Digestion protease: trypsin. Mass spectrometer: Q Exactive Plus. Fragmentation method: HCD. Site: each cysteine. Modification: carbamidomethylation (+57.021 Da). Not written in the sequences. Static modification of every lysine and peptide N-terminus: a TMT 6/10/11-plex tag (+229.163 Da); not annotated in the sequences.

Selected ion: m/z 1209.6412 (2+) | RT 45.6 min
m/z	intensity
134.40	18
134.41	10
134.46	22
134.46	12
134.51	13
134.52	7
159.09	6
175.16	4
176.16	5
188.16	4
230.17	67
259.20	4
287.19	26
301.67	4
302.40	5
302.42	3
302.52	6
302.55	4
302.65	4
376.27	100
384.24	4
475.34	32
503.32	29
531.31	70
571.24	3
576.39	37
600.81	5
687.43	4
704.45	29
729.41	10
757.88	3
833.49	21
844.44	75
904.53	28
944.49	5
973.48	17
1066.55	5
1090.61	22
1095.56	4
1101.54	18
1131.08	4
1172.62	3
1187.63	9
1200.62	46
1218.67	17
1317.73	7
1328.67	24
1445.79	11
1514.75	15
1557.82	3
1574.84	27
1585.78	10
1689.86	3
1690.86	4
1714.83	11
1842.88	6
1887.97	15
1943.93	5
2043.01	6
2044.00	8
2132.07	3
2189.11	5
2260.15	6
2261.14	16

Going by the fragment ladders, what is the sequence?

With m/z 1209.6412 and charge 2+, the precursor has a neutral mass of 2417.268 Da.

y ions, from the C-terminus, starting at water plus a proton (19.018):
y1 376.27: +357.25 = K(+229.16)
y2 475.34: +99.07 = V
y3 576.39: +101.05 = T
y4 704.45: +128.06 = Q
y5 833.49: +129.04 = E
y6 904.53: +71.04 = A
y7 1090.61: +186.08 = W
y8 1218.67: +128.06 = Q
y9 1317.73: +99.06 = V
y10 1445.79: +128.06 = Q
y11 1574.84: +129.05 = E
y12 1689.86: +115.02 = D
y14 1887.97: +198.11 = a gap that could be P + T
y16 2132.07: +244.10 = a gap that could be M(+15.99) + P
Beyond the last y ion, up to the whole peptide (MH+): 286.21 = G with the terminal +229.16

b ladder, starting at 1.007 for a proton, read from the N-terminus:
b1 287.19: +286.18 = G with the terminal +229.16
b2 384.24: +97.05 = P
b3 531.31: +147.07 = F
b5 729.41: +198.10 = a gap that could be P + T
b6 844.44: +115.03 = D
b7 973.48: +129.04 = E
b8 1101.54: +128.06 = Q
b10 1328.67: +227.13 = a gap that could be A + R, or L/I + N, or Q + V
b11 1514.75: +186.08 = W
b12 1585.78: +71.03 = A
b13 1714.83: +129.05 = E
b14 1842.88: +128.05 = Q
b15 1943.93: +101.05 = T
b16 2043.01: +99.08 = V
How far from the last b ion to MH+ minus water? 357.25 = K(+229.16)

Putting the steps together: GPF[198.10]DEQVQWAEQTVK. This is not a full sequence.

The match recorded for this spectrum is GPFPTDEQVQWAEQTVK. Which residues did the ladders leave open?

PT weighs 198.100, for the gap of 198.10.
Its calculated mass is 2417.263 Da, and the precursor gives 2417.268.

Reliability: 99%
Fragment annotation:
- y1, 376.27
- y2, 475.34
- y3, 576.39
- y4, 704.45
- y5, 833.49
- y6, 904.53
- y7, 1090.61
- y8, 1218.67
- y9, 1317.73
- y10, 1445.79
- y11, 1574.84
- y12, 1689.86
- y14, 1887.97
- y14++, 944.49
- y16, 2132.07
- y16++, 1066.55
- b1, 287.19
- b2, 384.24
- b3, 531.31
- b5, 729.41
- b6, 844.44
- b7, 973.48
- b8, 1101.54
- b10, 1328.67
- b11, 1514.75
- b12, 1585.78
- b13, 1714.83
- b14, 1842.88
- b15, 1943.93
- b16, 2043.01
- y4-NH3, 687.43
- y11-NH3, 1557.82
- a1, 259.20
- a3, 503.32
- PTDEQ internal, 571.24
- Imm-W, 159.09
- cleaved tag, 230.17
- y12 13C, 1690.86
- b16 13C, 2044.00